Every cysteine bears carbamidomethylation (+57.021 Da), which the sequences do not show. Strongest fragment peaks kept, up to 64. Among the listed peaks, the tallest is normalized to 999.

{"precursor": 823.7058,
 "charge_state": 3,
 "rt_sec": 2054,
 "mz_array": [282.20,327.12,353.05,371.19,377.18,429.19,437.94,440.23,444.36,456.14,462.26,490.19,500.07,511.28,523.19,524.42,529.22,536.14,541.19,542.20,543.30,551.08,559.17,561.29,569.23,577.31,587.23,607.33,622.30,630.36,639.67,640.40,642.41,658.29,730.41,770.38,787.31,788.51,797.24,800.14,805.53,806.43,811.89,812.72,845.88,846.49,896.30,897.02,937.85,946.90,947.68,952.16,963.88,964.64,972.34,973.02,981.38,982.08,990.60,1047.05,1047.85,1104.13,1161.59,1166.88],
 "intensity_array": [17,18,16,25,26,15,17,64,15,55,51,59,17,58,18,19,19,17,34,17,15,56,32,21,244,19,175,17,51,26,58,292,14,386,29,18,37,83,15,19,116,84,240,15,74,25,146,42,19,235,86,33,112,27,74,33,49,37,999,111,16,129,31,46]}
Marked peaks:
541.19 → y4
788.51 → y13++
845.88 → y14++ +D
896.30 → y15++ +T
946.90 → y16++ +T
990.60 → y17++ +S
1047.05 → y18++ +L
1104.13 → y19++ +N
1161.59 → y20++ +D
377.18 → b3 +FDN
490.19 → b4 +L
559.17 → b5-H2O
462.26 → a4
Top hit: FDNLSTTDTNQFSDIDNHWAK
Estimated confidence: very strong, 99%
PTMs: none; Theoretical neutral mass: 2468.0880 Da; Mass error: +3.0 ppm; Explained intensity: 41%; Bonds covered: 9 of 20; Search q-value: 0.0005; Taxon: Anaerotignum neopropionicum; Measured neutral mass: 2468.096 Da; Order taken from the database: T9-N17, H18-K21

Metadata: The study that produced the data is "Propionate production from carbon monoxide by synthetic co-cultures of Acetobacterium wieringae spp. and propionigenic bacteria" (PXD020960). Organisms in this study: Acetobacterium wieringae and Anaerotignum neopropionicum DSM 3847. Enzyme: trypsin. Fragmentation: CID; instrument: LTQ Orbitrap. Fragment masses are of low resolution, good to about 0.5 m/z.